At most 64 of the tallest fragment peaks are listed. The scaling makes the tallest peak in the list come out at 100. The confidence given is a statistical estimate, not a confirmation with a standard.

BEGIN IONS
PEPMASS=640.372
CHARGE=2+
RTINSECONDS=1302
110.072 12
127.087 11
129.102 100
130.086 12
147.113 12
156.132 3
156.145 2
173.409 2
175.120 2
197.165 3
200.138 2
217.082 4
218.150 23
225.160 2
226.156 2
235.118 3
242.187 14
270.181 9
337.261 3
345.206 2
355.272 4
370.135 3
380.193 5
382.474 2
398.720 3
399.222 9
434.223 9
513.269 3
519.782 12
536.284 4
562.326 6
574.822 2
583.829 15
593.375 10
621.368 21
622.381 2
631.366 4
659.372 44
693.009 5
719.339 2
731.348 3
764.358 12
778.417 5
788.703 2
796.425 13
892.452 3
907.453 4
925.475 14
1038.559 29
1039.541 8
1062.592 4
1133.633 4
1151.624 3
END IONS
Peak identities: 147.113 = y1+ +K; 218.150 = y2+ +A; 434.223 = y4+ +SE; 562.326 = y5+ +K; 659.372 = y6+ +P; 796.425 = y7+ +H; 398.720 = y7++; 925.475 = y8+ +E; 1038.559 = y9+ +L; 519.782 = y9++; 583.829 = y10++ +K; 242.187 = b2+ +LK; 355.272 = b3+ +L; 621.368 = b5+ +EH; 1062.592 = b9+; 1133.633 = b10+ +A; 129.102 = y1-H2O+; 130.086 = y1-NH3+; 200.138 = y2-H2O+; 778.417 = y7-H2O+; 907.453 = y8-H2O+; 574.822 = y10-H2O++; 225.160 = b2-NH3+; 337.261 = b3-H2O+; 593.375 = a5+; 631.366 = precursor-H2O++; 217.082 = SE internal; 226.156 = PK internal; 235.118 = HP internal; 380.193 = LEH internal; 513.269 = PKSEA internal; 110.072 = Imm-H
Sequence: LKLEHPKSEAK
How sure: 99%
Mods: none
Monoisotopic mass: 1278.7296 Da
Explained intensity: 81%
Bond coverage: 9 of 10
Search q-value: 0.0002
Protein match: [Pyruvate dehydrogenase [acetyl-transferring]]-phosphatase 1, mitochondrial (PDP1, Q9P0J1)
Protein positions: 325-335
Residues the ladder does not order: S8-E9

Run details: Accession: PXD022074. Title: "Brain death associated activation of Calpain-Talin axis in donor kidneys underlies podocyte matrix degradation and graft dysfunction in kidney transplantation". The sample under study is from Homo sapiens. The sample: run type: fraction series; material: kidney cortex biopsy, pooled; fraction: gel slice 13. The proteins were cleaved with trypsin. Source instrument: Q Exactive HF.